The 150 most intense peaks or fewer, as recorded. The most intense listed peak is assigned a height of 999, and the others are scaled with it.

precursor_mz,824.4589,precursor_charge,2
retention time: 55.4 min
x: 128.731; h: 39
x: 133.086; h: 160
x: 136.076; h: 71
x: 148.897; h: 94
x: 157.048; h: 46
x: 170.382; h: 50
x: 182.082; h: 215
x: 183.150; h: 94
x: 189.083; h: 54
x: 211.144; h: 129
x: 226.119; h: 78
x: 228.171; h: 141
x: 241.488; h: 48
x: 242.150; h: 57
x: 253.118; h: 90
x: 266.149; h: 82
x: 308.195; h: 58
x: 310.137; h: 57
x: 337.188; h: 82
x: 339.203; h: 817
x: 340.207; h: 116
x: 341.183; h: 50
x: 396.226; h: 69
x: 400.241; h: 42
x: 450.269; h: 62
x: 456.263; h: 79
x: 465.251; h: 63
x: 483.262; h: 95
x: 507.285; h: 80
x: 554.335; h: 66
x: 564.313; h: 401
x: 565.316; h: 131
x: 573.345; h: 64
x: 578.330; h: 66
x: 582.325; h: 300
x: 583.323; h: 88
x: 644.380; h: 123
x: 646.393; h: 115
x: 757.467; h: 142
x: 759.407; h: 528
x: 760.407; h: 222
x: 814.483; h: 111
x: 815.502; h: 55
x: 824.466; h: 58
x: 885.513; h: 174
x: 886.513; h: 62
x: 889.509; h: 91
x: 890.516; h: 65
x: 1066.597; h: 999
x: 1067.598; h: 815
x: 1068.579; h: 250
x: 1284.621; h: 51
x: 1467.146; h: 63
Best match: GSVPLQPPLPPAALGAY
P(correct): 90%
Formula: C78H122N18O21 | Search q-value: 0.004 | From protein: Constitutive coactivator of PPAR-gamma-like protein 2 (FAM120C, Q9NX05) | Position in protein: 59-75 | Protein's organism: Homo sapiens | Neutral mass: 1646.903 Da | Residues whose order the peaks leave open: G1-P4, L5-Q6, P7-L9, P10-L14
Annotated peaks: 182.082 y1, 253.118 y2, 310.137 y3, 759.407 y8, 1066.597 y11, 341.183 b4, 582.325 b6, 889.509 b9, 226.119 b3-H2O, 564.313 b6-H2O, 824.466 precursor(2+), 183.150 int. PL-CO, 211.144 int. PL, 242.150 int. LQ, 266.149 int. PPA, 308.195 int. PPL, 337.188 int. PPAA, 339.203 int. PLQ, 450.269 int. PPAAL, 646.393 int. PLQPPL, 136.076 Imm-Y, 340.207 int. PLQ iso1, 565.316 b6-H2O iso1, 583.323 b6 iso1, 760.407 y8 iso1, 890.516 b9 iso1, 1067.598 y11 iso1

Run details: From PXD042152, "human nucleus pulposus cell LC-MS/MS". The sample was taken from Homo sapiens. Co-immunoprecipitation proteomics in human nucleus pulposus cells to find interaction partners and lysine methylation of proteins regulating TFEB activity, such as PPP1CA and the methyltransferase SUV39H2, in intervertebral disc degeneration. One antibody pull-down was compared with an IgG control pull-down. The sample: material: nucleus pulposus cells; treatment: antibody immunoprecipitation; extract: co-immunoprecipitate, SDS-PAGE in-gel digest. The protease here was trypsin. Which instrument and fragmentation? Q Exactive and HCD.